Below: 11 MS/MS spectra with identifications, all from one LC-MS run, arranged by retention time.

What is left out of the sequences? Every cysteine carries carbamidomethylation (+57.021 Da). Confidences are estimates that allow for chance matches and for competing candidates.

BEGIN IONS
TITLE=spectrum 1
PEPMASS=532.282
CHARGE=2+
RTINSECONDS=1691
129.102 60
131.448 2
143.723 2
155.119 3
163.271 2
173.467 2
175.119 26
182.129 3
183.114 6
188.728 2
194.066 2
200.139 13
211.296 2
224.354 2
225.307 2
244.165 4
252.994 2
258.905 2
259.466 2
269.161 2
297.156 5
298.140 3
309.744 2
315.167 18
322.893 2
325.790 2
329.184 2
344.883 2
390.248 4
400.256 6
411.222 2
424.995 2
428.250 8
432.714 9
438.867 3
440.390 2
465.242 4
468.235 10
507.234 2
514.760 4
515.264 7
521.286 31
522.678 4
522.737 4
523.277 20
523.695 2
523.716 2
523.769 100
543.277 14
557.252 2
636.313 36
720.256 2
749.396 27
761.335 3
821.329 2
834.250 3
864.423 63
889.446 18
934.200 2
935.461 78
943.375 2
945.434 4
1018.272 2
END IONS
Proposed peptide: KADIDMSKR (99%)
Bonds covered: 7 of 8
Protein: Small ribosomal subunit protein uS13A (rps1801, P0CT66)
Position in protein: 47-55
Peak assignments: [(175.119, "y1"), (182.129, "b2-18"), (183.114, "b2-17"), (200.139, "b2"), (297.156, "b3-18"), (298.140, "b3-17"), (315.167, "b3"), (390.248, "y3"), (400.256, "a4"), (411.222, "b4-17"), (428.250, "b4"), (432.714, "y7(2+)"), (468.235, "y8(2+)"), (521.286, "y4"), (523.277, "parent-18(2+)"), (523.769, "parent-17(2+)"), (543.277, "b5"), (636.313, "y5"), (749.396, "y6"), (864.423, "y7"), (889.446, "b8"), (935.461, "y8")]

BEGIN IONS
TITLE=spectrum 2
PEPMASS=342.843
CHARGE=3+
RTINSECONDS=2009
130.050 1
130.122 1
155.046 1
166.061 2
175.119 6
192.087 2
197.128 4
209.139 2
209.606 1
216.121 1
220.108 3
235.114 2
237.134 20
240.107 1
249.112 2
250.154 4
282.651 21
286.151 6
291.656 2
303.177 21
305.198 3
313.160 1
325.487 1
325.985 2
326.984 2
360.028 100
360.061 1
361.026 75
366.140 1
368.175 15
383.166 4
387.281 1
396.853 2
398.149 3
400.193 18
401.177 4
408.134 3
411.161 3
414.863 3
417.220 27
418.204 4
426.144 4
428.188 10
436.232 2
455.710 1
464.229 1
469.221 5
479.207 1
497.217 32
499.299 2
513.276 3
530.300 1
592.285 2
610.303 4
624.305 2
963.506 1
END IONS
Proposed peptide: VHMELNQR (99%)
Bonds covered: 7 of 7
Protein: U2 snRNP component prp10 (prp10, Q10178)
Position in protein: 191-198
Peak assignments: [(175.119, "y1"), (209.139, "a2"), (237.134, "b2"), (240.107, "b4-18(2+)"), (249.112, "b4(2+)"), (286.151, "y2-17"), (303.177, "y2"), (368.175, "b3"), (398.149, "internal HME"), (400.193, "y3-17"), (417.220, "y3"), (455.710, "y7-17(2+)"), (464.229, "y7(2+)"), (469.221, "a4"), (479.207, "b4-18"), (497.217, "b4"), (513.276, "y4-17"), (530.300, "y4"), (592.285, "b5-18"), (610.303, "b5")]

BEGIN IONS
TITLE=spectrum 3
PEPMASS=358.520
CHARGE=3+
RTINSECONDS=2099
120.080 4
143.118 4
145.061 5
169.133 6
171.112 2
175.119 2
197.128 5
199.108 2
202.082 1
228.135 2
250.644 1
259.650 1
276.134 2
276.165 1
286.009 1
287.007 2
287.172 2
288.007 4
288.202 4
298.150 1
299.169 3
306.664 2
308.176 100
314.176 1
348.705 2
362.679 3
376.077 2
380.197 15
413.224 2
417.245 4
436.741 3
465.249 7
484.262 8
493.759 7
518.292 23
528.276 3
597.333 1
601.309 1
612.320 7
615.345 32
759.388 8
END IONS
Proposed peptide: SGGIFQAHTR (99%)
Bonds covered: 9 of 9
Protein: Large ribosomal subunit protein uL2C (rpl803, P0CT72)
Position in protein: 11-20
Peak assignments: [(120.080, "Imm-F"), (145.061, "b2"), (175.119, "y1"), (202.082, "b3"), (228.135, "internal GGI"), (276.165, "y2"), (298.150, "y5-17(2+)"), (306.664, "y5(2+)"), (380.197, "y6(2+)"), (413.224, "y3"), (436.741, "y7(2+)"), (465.249, "y8(2+)"), (484.262, "y4"), (493.759, "y9(2+)"), (612.320, "y5"), (759.388, "y6")]

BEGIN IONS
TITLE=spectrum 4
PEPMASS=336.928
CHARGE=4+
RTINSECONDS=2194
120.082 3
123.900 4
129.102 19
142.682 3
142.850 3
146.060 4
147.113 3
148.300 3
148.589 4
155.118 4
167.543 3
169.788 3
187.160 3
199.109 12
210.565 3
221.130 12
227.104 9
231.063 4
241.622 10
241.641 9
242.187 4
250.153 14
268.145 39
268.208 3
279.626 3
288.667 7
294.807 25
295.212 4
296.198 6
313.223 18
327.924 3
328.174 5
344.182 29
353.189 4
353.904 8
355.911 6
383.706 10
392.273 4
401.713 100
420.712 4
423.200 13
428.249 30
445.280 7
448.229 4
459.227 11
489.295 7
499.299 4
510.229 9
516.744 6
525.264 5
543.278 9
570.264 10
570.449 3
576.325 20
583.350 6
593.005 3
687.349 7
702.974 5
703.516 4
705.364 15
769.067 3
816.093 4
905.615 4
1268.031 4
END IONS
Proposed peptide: KLADDPESWRK (99%)
Bonds covered: 8 of 10
Protein: Pre-mRNA-splicing factor ATP-dependent RNA helicase-like protein cdc28 (cdc28, Q10752)
Position in protein: 220-230
Peak assignments: [(129.102, "y1-18"), (147.113, "y1"), (199.109, "internal PE-28"), (227.104, "internal PE"), (231.063, "internal DD"), (242.187, "b2"), (268.145, "y6(3+)"), (288.667, "y4(2+)"), (295.212, "b3-18"), (296.198, "b3-17"), (313.223, "b3"), (344.182, "y5-18(2+)"), (353.189, "y5(2+)"), (401.713, "y6(2+)"), (428.249, "b4"), (459.227, "y7(2+)"), (489.295, "y3"), (516.744, "y8(2+)"), (525.264, "b5-18"), (543.278, "b5"), (576.325, "y4"), (687.349, "y5-18"), (705.364, "y5")]

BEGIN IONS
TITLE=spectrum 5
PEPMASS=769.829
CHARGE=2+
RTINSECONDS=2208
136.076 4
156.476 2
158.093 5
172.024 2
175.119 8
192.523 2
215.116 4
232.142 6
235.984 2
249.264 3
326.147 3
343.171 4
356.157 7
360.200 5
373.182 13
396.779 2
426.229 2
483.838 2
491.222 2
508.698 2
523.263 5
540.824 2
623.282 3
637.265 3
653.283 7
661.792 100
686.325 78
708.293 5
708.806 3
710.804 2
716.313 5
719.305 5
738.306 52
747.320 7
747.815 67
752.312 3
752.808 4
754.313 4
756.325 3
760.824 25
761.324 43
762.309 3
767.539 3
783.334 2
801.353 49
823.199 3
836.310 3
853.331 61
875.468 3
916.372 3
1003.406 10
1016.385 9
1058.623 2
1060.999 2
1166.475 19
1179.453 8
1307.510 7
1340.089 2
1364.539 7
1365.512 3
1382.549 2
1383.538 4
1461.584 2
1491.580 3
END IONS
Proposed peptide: TDRYSDDYYQGR (99%)
Bonds covered: 11 of 11
Protein: Pre-mRNA-splicing factor cwf28 (cwf28, O43031)
Position in protein: 340-351
Peak assignments: [(136.076, "Imm-Y"), (158.093, "y1-17"), (175.119, "y1"), (215.116, "y2-17"), (232.142, "y2"), (343.171, "y3-17"), (356.157, "b3-17"), (360.200, "y3"), (373.182, "b3"), (508.698, "b8(2+)"), (523.263, "y4"), (623.282, "b5"), (653.283, "y10-17(2+)"), (661.792, "y10(2+)"), (686.325, "y5"), (719.305, "y11(2+)"), (738.306, "b6"), (760.824, "parent-18(2+)"), (761.324, "parent-17(2+)"), (783.334, "y6-18"), (801.353, "y6"), (836.310, "b7-17"), (853.331, "b7"), (916.372, "y7"), (1003.406, "y8"), (1016.385, "b8"), (1166.475, "y9"), (1179.453, "b9"), (1307.510, "b10"), (1364.539, "b11")]

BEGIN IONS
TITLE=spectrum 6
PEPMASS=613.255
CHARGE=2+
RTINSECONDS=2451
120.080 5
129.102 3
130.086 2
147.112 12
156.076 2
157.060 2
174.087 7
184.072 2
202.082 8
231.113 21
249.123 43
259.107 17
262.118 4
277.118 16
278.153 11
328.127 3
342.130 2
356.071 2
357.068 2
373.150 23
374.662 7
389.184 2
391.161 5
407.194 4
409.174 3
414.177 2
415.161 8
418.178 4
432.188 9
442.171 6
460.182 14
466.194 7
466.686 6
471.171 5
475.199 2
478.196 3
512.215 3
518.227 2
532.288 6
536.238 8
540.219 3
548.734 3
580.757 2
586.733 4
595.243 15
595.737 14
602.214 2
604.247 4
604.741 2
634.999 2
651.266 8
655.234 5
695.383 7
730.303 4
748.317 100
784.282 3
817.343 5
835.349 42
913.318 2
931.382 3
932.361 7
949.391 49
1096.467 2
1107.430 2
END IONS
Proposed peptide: EFNSPDEEMK (99%)
Bonds covered: 9 of 9
Protein: U2 snRNP component prp10 (prp10, Q10178)
Position in protein: 677-686
Peak assignments: [(120.080, "Imm-F"), (129.102, "y1-18"), (130.086, "y1-17"), (147.112, "y1"), (174.087, "internal NS-28"), (184.072, "internal NS-18"), (202.082, "internal NS"), (249.123, "a2"), (259.107, "b2-18"), (262.118, "internal FN"), (277.118, "b2"), (278.153, "y2"), (342.130, "internal PDE"), (373.150, "b3-18"), (374.662, "y6(2+)"), (389.184, "y3-18"), (391.161, "b3"), (407.194, "y3"), (409.174, "y7-18(2+)"), (418.178, "y7(2+)"), (460.182, "b4-18"), (466.194, "y8-18(2+)"), (466.686, "y8-17(2+)"), (471.171, "internal PDEE"), (475.199, "y8(2+)"), (478.196, "b4"), (518.227, "y4-18"), (536.238, "y4"), (540.219, "y9-17(2+)"), (548.734, "y9(2+)"), (602.214, "internal PDEEM"), (604.247, "parent-18(2+)"), (604.741, "parent-17(2+)"), (651.266, "y5"), (730.303, "y6-18"), (748.317, "y6"), (817.343, "y7-18"), (835.349, "y7"), (931.382, "y8-18"), (932.361, "y8-17"), (949.391, "y8"), (1096.467, "y9")]

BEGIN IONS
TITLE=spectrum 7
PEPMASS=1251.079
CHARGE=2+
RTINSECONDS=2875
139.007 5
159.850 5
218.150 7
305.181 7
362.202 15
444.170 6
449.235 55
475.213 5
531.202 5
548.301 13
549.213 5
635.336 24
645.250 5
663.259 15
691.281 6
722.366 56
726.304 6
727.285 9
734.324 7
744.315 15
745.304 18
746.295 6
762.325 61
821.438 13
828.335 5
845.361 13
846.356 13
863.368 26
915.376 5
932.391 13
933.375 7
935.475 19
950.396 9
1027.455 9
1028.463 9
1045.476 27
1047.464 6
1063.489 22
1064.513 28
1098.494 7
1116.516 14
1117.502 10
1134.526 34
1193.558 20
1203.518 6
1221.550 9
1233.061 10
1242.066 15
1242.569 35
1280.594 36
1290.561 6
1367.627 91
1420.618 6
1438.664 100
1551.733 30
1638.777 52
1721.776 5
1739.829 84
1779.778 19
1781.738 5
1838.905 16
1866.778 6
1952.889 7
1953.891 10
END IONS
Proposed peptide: ATDSSSNVTSLASSEENVSSVSGSAK (99%)
Bonds covered: 19 of 25
Protein: Ataxin-2 homolog (ath1, Q9USW1)
Position in protein: 67-92
Peak assignments: [(218.150, "y2"), (305.181, "y3"), (362.202, "y4"), (444.170, "b5-18"), (449.235, "y5"), (531.202, "b6-18"), (548.301, "y6"), (549.213, "b6"), (635.336, "y7"), (645.250, "b7-18"), (663.259, "b7"), (722.366, "y8"), (744.315, "b8-18"), (745.304, "b8-17"), (762.325, "b8"), (821.438, "y9"), (845.361, "b9-18"), (846.356, "b9-17"), (863.368, "b9"), (932.391, "b10-18"), (933.375, "b10-17"), (935.475, "y10"), (950.396, "b10"), (1045.476, "b11-18"), (1063.489, "b11"), (1064.513, "y11"), (1116.516, "b12-18"), (1117.502, "b12-17"), (1134.526, "b12"), (1193.558, "y12"), (1221.550, "b13"), (1242.066, "parent-18(2+)"), (1242.569, "parent-17(2+)"), (1280.594, "y13"), (1290.561, "b14-18"), (1367.627, "y14"), (1420.618, "b15-17"), (1438.664, "y15"), (1551.733, "y16"), (1638.777, "y17"), (1739.829, "y18"), (1779.778, "b18"), (1838.905, "y19")]

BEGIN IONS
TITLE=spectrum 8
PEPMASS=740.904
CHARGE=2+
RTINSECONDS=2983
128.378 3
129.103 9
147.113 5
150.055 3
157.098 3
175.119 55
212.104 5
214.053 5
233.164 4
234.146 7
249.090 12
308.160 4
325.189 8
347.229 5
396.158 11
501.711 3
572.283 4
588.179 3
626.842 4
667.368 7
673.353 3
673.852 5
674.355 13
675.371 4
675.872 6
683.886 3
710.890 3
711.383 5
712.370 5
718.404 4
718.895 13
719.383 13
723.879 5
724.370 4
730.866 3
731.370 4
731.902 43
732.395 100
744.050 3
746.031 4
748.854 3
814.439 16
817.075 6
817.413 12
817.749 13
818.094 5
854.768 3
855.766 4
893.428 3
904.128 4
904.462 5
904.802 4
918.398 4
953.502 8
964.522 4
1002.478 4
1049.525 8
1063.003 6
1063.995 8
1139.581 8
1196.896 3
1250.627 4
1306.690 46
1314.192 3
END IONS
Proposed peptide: NPLWRPTVNLDR (95%)
Bonds covered: 6 of 11
Peak assignments: [(175.119, "y1"), (212.104, "b2"), (308.160, "b3-17"), (325.189, "b3"), (626.842, "y10-17(2+)"), (667.368, "b5"), (675.371, "y11-17(2+)"), (675.872, "y11-17(2+) M+1"), (683.886, "y11(2+)"), (731.902, "parent-18(2+)"), (732.395, "parent-17(2+)"), (814.439, "y7"), (953.502, "y8-17"), (964.522, "b8"), (1139.581, "y9-17"), (1306.690, "b11")]

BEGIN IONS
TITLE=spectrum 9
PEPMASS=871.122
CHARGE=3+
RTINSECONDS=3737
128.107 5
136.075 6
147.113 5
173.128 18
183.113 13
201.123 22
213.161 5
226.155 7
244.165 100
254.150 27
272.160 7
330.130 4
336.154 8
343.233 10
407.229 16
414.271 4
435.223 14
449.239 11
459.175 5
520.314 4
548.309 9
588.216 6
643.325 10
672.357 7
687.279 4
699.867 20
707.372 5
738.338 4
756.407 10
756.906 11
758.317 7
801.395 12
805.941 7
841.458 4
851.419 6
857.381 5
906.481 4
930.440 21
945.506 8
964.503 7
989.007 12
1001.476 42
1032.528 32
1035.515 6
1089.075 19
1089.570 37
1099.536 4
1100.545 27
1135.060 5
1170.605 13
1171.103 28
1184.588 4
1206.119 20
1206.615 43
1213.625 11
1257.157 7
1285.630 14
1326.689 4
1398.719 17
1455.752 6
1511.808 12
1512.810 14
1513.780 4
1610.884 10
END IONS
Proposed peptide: VTAYLSSPSHIEIIVAEEEEAVPK (99%)
Bonds covered: 18 of 23
Peak assignments: [(136.075, "Imm-Y"), (147.113, "y1"), (173.128, "a2"), (183.113, "b2-18"), (201.123, "b2"), (213.161, "internal IV"), (226.155, "y2-18"), (244.165, "y2"), (254.150, "b3-18"), (272.160, "b3"), (330.130, "internal AEE"), (336.154, "internal TAY"), (343.233, "y3"), (407.229, "a4"), (414.271, "y4"), (435.223, "b4"), (449.239, "internal TAYL"), (520.314, "a5"), (548.309, "b5"), (643.325, "b12(2+)"), (672.357, "y6"), (699.867, "b13(2+)"), (756.407, "b14(2+)"), (756.906, "b14(2+) M+1"), (801.395, "y7"), (805.941, "b15(2+)"), (841.458, "b16(2+)"), (930.440, "y8"), (945.506, "y17(2+)"), (989.007, "y18(2+)"), (1001.476, "y9"), (1032.528, "y19(2+)"), (1089.075, "y20(2+)"), (1089.570, "y20(2+) M+1"), (1099.536, "b20(2+)"), (1100.545, "y10"), (1135.060, "b21(2+)"), (1170.605, "y21(2+)"), (1171.103, "y21(2+) M+1"), (1184.588, "b22(2+)"), (1206.119, "y22(2+)"), (1206.615, "y22(2+) M+1"), (1213.625, "y11"), (1285.630, "b12"), (1398.719, "b13"), (1455.752, "y13"), (1511.808, "b14"), (1512.810, "b14 M+1"), (1610.884, "b15")]

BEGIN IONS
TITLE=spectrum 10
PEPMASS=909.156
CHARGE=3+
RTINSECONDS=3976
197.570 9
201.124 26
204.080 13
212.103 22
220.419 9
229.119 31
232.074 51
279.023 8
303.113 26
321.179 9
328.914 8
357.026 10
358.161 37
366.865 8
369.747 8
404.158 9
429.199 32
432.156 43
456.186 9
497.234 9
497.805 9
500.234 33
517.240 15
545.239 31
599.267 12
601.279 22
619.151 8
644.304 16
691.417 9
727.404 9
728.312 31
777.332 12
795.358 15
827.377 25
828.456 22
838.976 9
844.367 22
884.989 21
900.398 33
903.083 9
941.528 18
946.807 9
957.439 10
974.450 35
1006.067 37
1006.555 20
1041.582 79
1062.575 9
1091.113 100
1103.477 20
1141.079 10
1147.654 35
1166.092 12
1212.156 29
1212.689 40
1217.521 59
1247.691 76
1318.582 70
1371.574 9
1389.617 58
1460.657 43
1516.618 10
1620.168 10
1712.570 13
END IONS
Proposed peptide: ACAEIVAELIASENQNKVINLNALK (90%)
Bonds covered: 10 of 24
Protein: Elongator complex protein 3 (elp3, O14023)
Position in protein: 13-37
Peak assignments: [(204.080, "a2"), (232.074, "b2"), (303.113, "b3"), (404.158, "a4"), (432.156, "b4"), (517.240, "a5"), (545.239, "b5"), (644.304, "b6"), (828.456, "y15(2+)"), (884.989, "y16(2+)"), (941.528, "y17(2+)"), (1006.067, "y18(2+)"), (1041.582, "y19(2+)"), (1091.113, "y20(2+)"), (1141.079, "b21(2+)"), (1147.654, "y21(2+)"), (1212.156, "y22(2+)"), (1247.691, "y23(2+)")]

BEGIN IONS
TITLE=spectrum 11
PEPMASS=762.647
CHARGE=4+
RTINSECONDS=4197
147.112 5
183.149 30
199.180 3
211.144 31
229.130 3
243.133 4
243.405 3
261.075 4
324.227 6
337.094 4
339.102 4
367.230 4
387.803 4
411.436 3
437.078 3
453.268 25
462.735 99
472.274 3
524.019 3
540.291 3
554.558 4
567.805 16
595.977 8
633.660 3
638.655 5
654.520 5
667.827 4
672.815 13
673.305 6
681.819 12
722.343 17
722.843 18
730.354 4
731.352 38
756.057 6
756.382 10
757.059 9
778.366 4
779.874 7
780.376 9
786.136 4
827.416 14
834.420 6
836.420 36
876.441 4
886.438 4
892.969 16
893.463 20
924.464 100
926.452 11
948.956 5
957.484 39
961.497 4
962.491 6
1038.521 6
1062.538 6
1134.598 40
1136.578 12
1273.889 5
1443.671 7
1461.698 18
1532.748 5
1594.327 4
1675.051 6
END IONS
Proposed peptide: YKDDEHIVNFTVPLLEPLPPCYFIK (90%)
Bonds covered: 10 of 24
Protein: Pre-mRNA-splicing factor brr2 (brr2, Q9UT24)
Position in protein: 1283-1307
Peak assignments: [(147.112, "y1"), (183.149, "internal PL-28"), (211.144, "internal PL"), (243.133, "internal LE"), (324.227, "internal PLL"), (453.268, "internal PLLE"), (462.735, "y7(2+)"), (567.805, "y9(2+)"), (638.655, "b16(3+)"), (672.815, "b11-18(2+)"), (673.305, "b11-17(2+)"), (681.819, "b11(2+)"), (722.343, "b12-18(2+)"), (722.843, "b12-17(2+)"), (730.354, "y5"), (731.352, "b12(2+)"), (779.874, "b13(2+)"), (780.376, "b13(2+) M+1"), (827.416, "y6"), (836.420, "b14(2+)"), (892.969, "b15(2+)"), (893.463, "b15(2+) M+1"), (924.464, "y7"), (957.484, "b16(2+)"), (1062.538, "b18(2+)"), (1134.598, "y9"), (1443.671, "b12-18"), (1461.698, "b12")]

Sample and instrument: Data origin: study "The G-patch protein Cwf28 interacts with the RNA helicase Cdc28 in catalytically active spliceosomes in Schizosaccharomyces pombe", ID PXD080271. The sample analysed here came from Schizosaccharomyces pombe. The sample: strain: h- cwf28-TAP::KanMX4; genotype: Cwf28 C-terminally TAP-tagged; material: tandem affinity purification eluate from cells; treatment: bait: Cwf28-TAP; medium: YE + 5S, 32 °C; extract: tandem affinity purification, tryptic digest. The proteins had been digested by trypsin. The mass spectrometer used was LTQ Orbitrap Elite, with HCD as the fragmentation method.